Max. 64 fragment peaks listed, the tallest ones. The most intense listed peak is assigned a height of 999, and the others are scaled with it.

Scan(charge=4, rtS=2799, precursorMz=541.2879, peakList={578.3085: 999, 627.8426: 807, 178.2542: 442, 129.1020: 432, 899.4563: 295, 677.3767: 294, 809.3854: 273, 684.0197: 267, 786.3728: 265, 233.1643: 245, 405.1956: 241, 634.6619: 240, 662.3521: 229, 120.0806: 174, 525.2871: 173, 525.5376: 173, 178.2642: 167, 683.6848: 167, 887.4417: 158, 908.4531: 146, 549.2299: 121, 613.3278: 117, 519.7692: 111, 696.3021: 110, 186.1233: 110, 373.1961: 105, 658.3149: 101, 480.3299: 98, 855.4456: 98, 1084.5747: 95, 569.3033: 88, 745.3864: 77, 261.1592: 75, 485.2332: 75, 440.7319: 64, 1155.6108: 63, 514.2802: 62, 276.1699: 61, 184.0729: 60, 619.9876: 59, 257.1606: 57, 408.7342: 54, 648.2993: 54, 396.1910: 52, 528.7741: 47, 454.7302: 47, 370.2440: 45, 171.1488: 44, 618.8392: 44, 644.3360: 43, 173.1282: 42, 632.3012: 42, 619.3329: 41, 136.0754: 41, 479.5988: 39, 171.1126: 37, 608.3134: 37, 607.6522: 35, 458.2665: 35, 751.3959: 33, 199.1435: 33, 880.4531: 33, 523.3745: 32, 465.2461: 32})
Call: LFKGSEM[+15.9949]VVAGKLQDRGPDV (confidence 99%)
Formula: C94H156N26O30S
Intensity explained: 72%
Bond coverage: 12 of 19
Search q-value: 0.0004
Protein match: Inter-alpha-trypsin inhibitor heavy chain H4 (ITIH4, Q14624)
Residues: 485-504
Observed mass: 2161.122 Da
Residues the ladder does not order: G4-E6, D15-V20
Marked peaks: 658.31: y6; 786.37: y7; 899.46: y8; 514.28: y9^2; 1084.57: y10; 1155.61: y11; 578.31: y11^2; 627.84: y12^2; 677.38: y13^2; 887.44: y17^2; 634.66: y18^3; 683.68: y19^3; 261.16: b2; 662.35: b6; 809.39: b7; 405.20: b7^2; 908.45: b8; 454.73: b8^2; 569.30: y11-H2O^2; 618.84: y12-H2O^2; 619.33: y12-NH3^2; 855.45: y17-CH4SO^2; 186.12: b3-H2O^2; 644.34: b6-H2O; 745.39: b7-CH4SO; 396.19: b7-H2O^2; 233.16: a2; 880.45: a8; 525.29: precursor-CH4SO^4; 171.11: int. VA; 171.15: int. VV-CO; 199.14: int. VV; 257.16: int. AGK; 276.17: int. FK; 370.24: int. KLQ; 120.08: Imm-F; 525.54: precursor-CH4SO^4 M+1; 684.02: y19^3 M+1

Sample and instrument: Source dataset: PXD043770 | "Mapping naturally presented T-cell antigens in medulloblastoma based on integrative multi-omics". Origin (species): Homo sapiens. The sample: material: brain tumor tissue; clinical group: medulloblastoma; extract: HLA class II immunoprecipitation (Tü39 and L243). Digestion enzyme: none used. Fragmentation: HCD; instrument: Orbitrap Fusion Lumos.